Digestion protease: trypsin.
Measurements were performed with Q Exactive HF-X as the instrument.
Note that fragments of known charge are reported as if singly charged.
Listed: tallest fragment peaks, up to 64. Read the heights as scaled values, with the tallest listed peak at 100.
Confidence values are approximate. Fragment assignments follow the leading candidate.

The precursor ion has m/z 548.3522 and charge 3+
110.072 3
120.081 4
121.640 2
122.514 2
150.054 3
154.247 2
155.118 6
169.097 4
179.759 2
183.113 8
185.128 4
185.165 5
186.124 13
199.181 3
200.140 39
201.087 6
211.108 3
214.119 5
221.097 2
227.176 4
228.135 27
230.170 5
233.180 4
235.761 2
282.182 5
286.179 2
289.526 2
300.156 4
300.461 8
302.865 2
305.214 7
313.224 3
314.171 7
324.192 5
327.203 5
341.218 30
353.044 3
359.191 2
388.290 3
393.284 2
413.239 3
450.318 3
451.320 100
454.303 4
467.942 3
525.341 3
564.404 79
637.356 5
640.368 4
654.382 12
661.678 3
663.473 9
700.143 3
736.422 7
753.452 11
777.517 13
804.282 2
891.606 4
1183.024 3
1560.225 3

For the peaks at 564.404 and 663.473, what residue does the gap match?
It works out to 99.069, which fits valine (V) (residue mass 99.068).

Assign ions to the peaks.
- y1, 451.320
- y2, 564.404
- a2, 200.140
- b3, 341.218
- b2, 228.135
- y4, 777.517
- int(NV-CO), 186.124
- b6, 654.382
- b7, 753.452
- y3, 663.473
- int(LAE), 314.171
- b7-NH3, 736.422
- intact tag, 305.214
- int(AE), 201.087
- int(VIN), 327.203
- b3-NH3, 324.192
- int(NV), 214.119
- b6-NH3, 637.356
- int(LA), 185.128
- int(AEV), 300.156
- int(LL), 227.176
- b4, 454.303
- int(LAEV), 413.239
- b2-NH3, 211.108
- int(LL-CO), 199.181
- b5, 525.341
- a3, 313.224

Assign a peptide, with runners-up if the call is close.
NLLLAEVINVIK[TMTpro]
Probability correct: 99%

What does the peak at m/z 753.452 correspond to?
m/z 753.452 = b7; the first 7 residues (NLLLAEV), charge 1+.

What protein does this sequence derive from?
4-aminobutyrate aminotransferase, mitochondrial (ABAT, A0A9F2R4H2), residues 393 to 404.

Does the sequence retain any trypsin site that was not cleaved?
None present.